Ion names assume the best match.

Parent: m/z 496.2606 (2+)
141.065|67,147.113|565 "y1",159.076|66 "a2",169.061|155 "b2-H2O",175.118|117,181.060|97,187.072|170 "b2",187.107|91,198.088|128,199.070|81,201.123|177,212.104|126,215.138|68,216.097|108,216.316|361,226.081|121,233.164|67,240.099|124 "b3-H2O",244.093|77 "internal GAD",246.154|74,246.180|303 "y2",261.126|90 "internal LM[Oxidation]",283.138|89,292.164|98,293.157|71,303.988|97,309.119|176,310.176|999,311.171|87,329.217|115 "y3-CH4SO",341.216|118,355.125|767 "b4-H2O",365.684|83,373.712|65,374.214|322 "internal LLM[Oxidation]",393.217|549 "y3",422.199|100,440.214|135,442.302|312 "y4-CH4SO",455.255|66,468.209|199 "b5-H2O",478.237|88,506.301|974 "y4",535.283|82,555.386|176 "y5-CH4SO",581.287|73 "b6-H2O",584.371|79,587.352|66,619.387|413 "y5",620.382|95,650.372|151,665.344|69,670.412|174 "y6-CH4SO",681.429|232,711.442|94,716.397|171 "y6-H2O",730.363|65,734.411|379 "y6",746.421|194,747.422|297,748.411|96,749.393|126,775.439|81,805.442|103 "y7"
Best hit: EGADLLM[Oxidation]VK
Est. probability: 99%
PTMs: oxidation on M7
Formula: C42H74N10O15S
Calculated mass: 990.5056 Da
Explained intensity: 52%
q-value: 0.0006
Protein: Delta-aminolevulinic acid dehydratase (ALAD, Q58DK5)
Protein positions: 244-252
Neutral mass: 990.507 Da
Order not shown by the fragments: E1-G2

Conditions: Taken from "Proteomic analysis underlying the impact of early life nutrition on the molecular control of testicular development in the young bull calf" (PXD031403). The sample material stems from Bos taurus. The sample: material: testes parenchyma. The enzyme used for digestion was trypsin. The measurements used Q Exactive as the mass spectrometer and HCD for fragmentation.